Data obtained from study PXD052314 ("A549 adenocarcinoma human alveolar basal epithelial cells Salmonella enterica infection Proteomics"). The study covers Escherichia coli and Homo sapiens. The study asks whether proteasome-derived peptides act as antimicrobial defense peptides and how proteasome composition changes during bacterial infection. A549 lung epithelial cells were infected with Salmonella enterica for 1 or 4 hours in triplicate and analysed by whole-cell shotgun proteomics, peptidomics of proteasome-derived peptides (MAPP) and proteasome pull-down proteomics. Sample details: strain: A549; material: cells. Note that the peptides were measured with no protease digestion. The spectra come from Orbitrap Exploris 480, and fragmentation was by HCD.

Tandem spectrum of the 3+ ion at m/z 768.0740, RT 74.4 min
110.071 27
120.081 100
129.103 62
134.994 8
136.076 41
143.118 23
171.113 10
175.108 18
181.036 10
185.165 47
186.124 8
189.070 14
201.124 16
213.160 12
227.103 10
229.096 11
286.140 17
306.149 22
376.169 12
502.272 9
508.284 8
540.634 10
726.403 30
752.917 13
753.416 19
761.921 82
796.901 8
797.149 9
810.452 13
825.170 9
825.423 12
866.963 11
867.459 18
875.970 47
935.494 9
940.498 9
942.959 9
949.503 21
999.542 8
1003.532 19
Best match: QGGAKRVIISAPSADAPMFVMGV
Probability correct: 90%
Mods: none | Elemental formula: C101H168N28O29S2 | Calculated monoisotopic mass: 2301.1973 Da | Matched intensity: 60% | Cleavages seen: 7 of 22 | Species: Homo sapiens | Observed mass: 2301.200 Da | Stretches of unproven order: Q1-D15, G22-V23
Fragment ions:
y2+ +GV	175.11
y3+ +M	306.15
b15++	726.40
b16++ +A	761.92
b17++ +P	810.45
b18++ +M	875.97
b19++ +F	949.50
b16-H2O++	752.92
b16-NH3++	753.42
b18-H2O++	866.96
b18-NH3++	867.46
b19-H2O++	940.50
VI-CO internal	185.17
MG internal	189.07
IS internal	201.12
VI internal	213.16
PMF internal	376.17
Imm-F	120.08